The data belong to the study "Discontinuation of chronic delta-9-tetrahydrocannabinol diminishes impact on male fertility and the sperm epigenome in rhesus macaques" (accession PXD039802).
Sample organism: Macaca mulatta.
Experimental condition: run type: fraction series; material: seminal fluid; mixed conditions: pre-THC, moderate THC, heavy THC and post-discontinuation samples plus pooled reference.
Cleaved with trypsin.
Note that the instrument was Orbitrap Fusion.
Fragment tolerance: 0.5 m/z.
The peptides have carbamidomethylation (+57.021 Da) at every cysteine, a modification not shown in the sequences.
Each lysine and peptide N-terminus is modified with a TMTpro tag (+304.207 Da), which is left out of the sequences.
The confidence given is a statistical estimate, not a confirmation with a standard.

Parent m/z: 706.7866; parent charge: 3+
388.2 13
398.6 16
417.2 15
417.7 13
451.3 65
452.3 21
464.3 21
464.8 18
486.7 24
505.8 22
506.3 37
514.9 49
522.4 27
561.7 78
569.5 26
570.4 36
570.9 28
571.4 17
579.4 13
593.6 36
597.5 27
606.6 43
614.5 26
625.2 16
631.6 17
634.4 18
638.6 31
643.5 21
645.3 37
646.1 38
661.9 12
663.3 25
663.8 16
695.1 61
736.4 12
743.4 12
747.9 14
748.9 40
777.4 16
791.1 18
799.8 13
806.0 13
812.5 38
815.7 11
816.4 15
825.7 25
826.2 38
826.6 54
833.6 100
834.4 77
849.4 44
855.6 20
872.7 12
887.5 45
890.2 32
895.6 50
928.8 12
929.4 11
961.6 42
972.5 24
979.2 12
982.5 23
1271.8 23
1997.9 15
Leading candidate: LLVILATEQPLTAK
Chance of being right: 0.99
PTMs: only the fixed ones
Monoisotopic mass: 2117.3321 Da
Share of listed intensity explained: 31%
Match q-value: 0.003
Neutral mass: 2117.338 Da
Order not shown by the fragments: L1-I4, L5-A6
Fragment assignments:
417.2	y5^2
451.3	y1
452.3	y1 M+1
464.3	b6^2
505.8	b7-18^2
514.9	b7^2
522.4	y2
570.4	b8-18^2
579.4	b8^2
634.4	b9-18^2
643.5	b9^2
736.4	y4
743.4	b4
748.9	b11^2
815.7	y5-18
816.4	y5-17
825.7	b13-18^2
833.6	y5
961.6	y6